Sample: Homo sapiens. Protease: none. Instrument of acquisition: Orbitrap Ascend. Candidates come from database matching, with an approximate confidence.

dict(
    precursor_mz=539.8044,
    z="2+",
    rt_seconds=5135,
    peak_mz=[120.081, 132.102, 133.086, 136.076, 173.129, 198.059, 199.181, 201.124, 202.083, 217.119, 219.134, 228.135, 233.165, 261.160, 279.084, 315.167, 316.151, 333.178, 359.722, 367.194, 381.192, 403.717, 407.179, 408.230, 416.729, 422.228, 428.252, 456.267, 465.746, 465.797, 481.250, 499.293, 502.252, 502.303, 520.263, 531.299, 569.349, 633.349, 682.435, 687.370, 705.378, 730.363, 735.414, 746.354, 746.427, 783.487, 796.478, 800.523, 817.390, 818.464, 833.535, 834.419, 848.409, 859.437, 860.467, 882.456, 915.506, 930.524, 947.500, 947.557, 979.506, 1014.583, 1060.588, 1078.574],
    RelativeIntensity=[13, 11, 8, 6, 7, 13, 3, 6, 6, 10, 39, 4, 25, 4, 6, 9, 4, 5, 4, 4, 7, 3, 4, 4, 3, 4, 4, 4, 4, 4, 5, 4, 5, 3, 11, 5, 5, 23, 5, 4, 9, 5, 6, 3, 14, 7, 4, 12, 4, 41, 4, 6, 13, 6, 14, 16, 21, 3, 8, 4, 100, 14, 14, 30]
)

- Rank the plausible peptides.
  MM[Oxidation]KLIINSL - probable, 90%; or M[Oxidation]MKLIINSL - unlikely, 10%

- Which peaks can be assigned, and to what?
  219.134 y2, 633.349 b5, 746.427 b6, 860.467 b7, 800.523 y7, 520.263 b4, 132.102 y1, 315.167 y3-H2O, 947.500 b8, 783.487 y7-NH3, 201.124 y2-H2O, 279.084 b2, 682.435 b6-CH4SO, 569.349 b5-CH4SO, 502.252 b4-H2O, 333.178 y3, 531.299 precursor-NH3++, 465.746 b8-NH3++, 316.151 y3-NH3, 407.179 b3, 422.228 b7-NH3++, 947.557 y8, 428.252 y4-H2O, 456.267 b4-CH4SO, 796.478 b7-CH4SO, 502.303 M[Oxidation]KLI internal, 930.524 y8-NH3

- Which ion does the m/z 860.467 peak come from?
  Identity of m/z 860.467: b7 - the first 7 residues (MMKLIIN), charge 1+.

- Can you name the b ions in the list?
  b2, b3, b4, b5, b6, b7 and b8.